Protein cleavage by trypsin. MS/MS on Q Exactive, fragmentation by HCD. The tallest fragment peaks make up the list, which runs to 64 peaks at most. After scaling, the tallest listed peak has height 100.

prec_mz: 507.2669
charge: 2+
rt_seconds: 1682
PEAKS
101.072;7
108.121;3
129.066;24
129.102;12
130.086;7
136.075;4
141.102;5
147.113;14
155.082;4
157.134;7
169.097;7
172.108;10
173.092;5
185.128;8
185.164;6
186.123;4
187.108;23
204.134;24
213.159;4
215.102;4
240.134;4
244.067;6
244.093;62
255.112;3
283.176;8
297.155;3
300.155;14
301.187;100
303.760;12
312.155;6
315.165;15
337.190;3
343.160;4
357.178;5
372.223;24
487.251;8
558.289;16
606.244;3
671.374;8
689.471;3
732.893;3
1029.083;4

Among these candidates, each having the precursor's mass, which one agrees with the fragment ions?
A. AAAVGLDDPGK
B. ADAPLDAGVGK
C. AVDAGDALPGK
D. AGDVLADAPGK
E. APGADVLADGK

D, that is, AGDVLADAPGK. b and y ion matches: 3 for A, 2 for B, 4 for C, 10 for D and 4 for E.

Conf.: 0.99
Explained peaks: 301.187 = y3 | 244.093 = b3 | 129.066 = b2 | 372.223 = y4 | 204.134 = y2 | 187.108 = y2-NH3 | 558.289 = y6 | 315.165 = a4 | 147.113 = y1 | 300.155 = int LAD | 129.102 = y1-H2O | 185.128 = int LA | 283.176 = y3-H2O | 671.374 = y7 | 487.251 = y5 | 157.134 = int LA-CO | 101.072 = a2 | 130.086 = y1-NH3 | 169.097 = int AP | 185.164 = int VL-CO | 141.102 = int AP-CO | 215.102 = int DV | 186.123 = y2-H2O | 343.160 = b4 | 155.082 = int PG | 213.159 = int VL